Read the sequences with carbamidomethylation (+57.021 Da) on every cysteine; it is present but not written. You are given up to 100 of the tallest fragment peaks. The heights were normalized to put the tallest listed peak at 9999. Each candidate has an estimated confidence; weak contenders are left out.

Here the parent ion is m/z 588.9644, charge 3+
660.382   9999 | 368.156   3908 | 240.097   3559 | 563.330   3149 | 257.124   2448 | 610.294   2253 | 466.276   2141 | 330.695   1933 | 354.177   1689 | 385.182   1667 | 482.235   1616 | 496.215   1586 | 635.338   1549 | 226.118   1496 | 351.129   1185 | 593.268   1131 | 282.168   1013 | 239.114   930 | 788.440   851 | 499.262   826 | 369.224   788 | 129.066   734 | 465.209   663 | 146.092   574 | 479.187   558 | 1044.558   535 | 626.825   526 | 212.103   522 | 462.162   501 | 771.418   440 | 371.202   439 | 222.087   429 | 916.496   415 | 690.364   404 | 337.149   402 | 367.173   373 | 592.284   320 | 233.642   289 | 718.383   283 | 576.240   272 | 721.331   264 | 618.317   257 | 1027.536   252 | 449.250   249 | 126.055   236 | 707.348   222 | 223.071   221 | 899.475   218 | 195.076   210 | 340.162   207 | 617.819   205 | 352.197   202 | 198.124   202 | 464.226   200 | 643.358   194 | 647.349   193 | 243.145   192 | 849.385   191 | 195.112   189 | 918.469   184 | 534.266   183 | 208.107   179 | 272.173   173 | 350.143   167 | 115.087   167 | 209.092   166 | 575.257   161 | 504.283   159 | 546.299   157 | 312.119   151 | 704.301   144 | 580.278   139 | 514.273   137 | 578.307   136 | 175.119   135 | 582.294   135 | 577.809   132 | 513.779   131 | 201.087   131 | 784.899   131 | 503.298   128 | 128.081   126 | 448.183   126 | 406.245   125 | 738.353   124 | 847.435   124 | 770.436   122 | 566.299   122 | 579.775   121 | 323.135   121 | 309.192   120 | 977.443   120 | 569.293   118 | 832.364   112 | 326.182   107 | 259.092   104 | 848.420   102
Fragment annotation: 175.119: y1; 272.173: y2; 369.224: y3; 466.276: y4; 233.642: y4^2; 563.330: y5; 282.168: y5^2; 660.382: y6; 330.695: y6^2; 788.440: y7; 916.496: y8; 1044.558: y9; 635.338: y11^2; 240.097: b2; 368.156: b3; 496.215: b4; 593.268: b5; 721.331: b6; 849.385: b7; 977.443: b8; 352.197: y3-NH3; 449.250: y4-NH3; 546.299: y5-NH3; 643.358: y6-NH3; 771.418: y7-NH3; 899.475: y8-NH3; 1027.536: y9-NH3; 514.273: y9-NH3^2; 626.825: y11-NH3^2; 222.087: b2-H2O; 223.071: b2-NH3; 350.143: b3-H2O; 351.129: b3-NH3; 479.187: b4-NH3; 575.257: b5-H2O; 576.240: b5-NH3; 704.301: b6-NH3; 832.364: b7-NH3; 212.103: a2; 340.162: a3; 195.112: int PP; 198.124: int QP-CO; 226.118: int QP; 257.124: int QQ; 354.177: int QQP; 385.182: int QQQ; 482.235: int QQQP; 610.294: int PQQQQ; 707.348: int PQQQQP
First choice: (pyro)-QQQQPQQQQPPPPPR (99%)
PTMs: cyclisation to pyroglutamate on the N-terminus
Theoretical neutral mass: 1763.8703 Da
Mass error: +0.6 ppm
Backbone bonds with an ion: 13 of 14
From protein: H2.0-like homeobox protein (HLX, Q14774)
Location: 129-143
Neutral mass: 1763.871 Da

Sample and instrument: The sample material stems from Homo sapiens. Ions fragmented via HCD.